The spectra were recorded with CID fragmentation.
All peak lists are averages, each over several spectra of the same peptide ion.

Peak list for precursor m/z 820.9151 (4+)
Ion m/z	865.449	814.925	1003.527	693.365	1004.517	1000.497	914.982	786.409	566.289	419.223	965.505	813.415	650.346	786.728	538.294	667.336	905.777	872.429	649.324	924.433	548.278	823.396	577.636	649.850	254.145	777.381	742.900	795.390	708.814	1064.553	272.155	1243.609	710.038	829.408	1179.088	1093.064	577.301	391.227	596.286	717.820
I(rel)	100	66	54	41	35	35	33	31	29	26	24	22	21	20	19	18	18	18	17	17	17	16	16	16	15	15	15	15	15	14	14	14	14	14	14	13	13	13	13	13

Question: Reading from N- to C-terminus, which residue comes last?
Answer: H, histidine.

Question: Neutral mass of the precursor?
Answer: 3279.631 Da. Working: subtract the proton mass 1.00728 from the m/z, then multiply by 4.

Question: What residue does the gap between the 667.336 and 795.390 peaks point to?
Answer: The match is glutamine (Q): gap 128.054, residue mass 128.059.

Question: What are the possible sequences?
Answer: GTIFFTQEGDGPTTVTGSVSGLKPGLHGFHVH
Probability correct: 0.99
Also possible: none found

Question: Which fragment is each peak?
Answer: 596.286: y5 | 1000.497: y9 | 649.850: y12^2 | 693.365: y13^2 | 742.900: y14^2 | 786.409: y15^2 | 814.925: y16^2 | 865.449: y17^2 | 577.301: y17^3 | 914.982: y18^2 | 965.505: y19^2 | 1064.553: y21^2 | 710.038: y21^3 | 1093.064: y22^2 | 1179.088: y24^2 | 1243.609: y25^2 | 829.408: y25^3 | 905.777: y27^3 | 272.155: b3 | 419.223: b4 | 566.289: b5 | 667.336: b6 | 795.390: b7 | 924.433: b8 | 254.145: b3-H2O | 548.278: b5-H2O | 649.324: b6-H2O | 777.381: b7-H2O | 391.227: a4 | 538.294: a5 | 577.636: y17^3 iso1 | 650.346: y12^2 iso1

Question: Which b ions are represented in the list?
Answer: b3, b4, b5, b6, b7 and b8.

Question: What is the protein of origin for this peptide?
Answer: Superoxide dismutase [Cu-Zn] 4A (SODCC.3, P23345), residues 16 to 47.